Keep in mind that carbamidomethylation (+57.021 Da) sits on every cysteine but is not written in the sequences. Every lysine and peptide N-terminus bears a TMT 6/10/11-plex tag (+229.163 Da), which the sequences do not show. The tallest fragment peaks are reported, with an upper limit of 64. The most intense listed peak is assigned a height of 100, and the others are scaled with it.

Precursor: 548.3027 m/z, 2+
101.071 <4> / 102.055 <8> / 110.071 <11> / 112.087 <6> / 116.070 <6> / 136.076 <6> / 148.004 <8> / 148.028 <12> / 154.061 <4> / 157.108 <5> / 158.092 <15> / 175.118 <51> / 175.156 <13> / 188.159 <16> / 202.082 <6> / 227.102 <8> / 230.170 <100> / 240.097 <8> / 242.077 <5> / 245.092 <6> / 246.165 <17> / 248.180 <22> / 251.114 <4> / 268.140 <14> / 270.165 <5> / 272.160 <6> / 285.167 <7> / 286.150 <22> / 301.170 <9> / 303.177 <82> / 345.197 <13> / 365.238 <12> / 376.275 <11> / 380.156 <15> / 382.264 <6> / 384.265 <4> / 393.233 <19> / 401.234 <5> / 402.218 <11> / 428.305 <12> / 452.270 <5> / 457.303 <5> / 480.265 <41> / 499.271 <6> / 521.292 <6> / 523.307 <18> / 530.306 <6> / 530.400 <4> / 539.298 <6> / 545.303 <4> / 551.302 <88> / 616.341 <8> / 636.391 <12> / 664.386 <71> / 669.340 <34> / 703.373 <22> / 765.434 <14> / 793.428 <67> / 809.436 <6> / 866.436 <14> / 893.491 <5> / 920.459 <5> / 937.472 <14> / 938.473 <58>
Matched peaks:
| m/z | ion |
|---|---|
| 175.118 | y1 +R |
| 303.177 | y2 +Q |
| 545.303 | y4 +LE |
| 616.341 | y5 +A |
| 703.373 | y6 +S |
| 393.233 | b1 +Y |
| 480.265 | b2 +S |
| 551.302 | b3 +A |
| 664.386 | b4 +L |
| 793.428 | b5 +E |
| 157.108 | y1-H2O |
| 158.092 | y1-NH3 |
| 285.167 | y2-H2O |
| 286.150 | y2-NH3 |
| 365.238 | a1 |
| 452.270 | a2 |
| 523.307 | a3 |
| 636.391 | a4 |
| 765.434 | a5 |
| 539.298 | p-H2O++ |
| 272.160 | int(SAL) |
| 101.071 | imm. Q |
| 102.055 | imm. E |
| 112.087 | imm. R-NH3 |
| 136.076 | imm. Y |
| 230.170 | intact tag |
Proposed sequence: YSALEQR 0.99
Mods: only the fixed ones; Cleavages seen: 6 of 6; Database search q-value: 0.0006; Source protein: Xylulose kinase (Xylb, Q3TNA1); Species: Mus musculus; Order not fixed by the main ion series: none

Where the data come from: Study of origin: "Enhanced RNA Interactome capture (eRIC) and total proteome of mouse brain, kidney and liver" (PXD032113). The origin of the sample is Mus musculus. The sample: strain: C57BL/6J; genotype: wild type. The protein sample was treated with trypsin for digestion. The mass spectrometer was Orbitrap Fusion Lumos.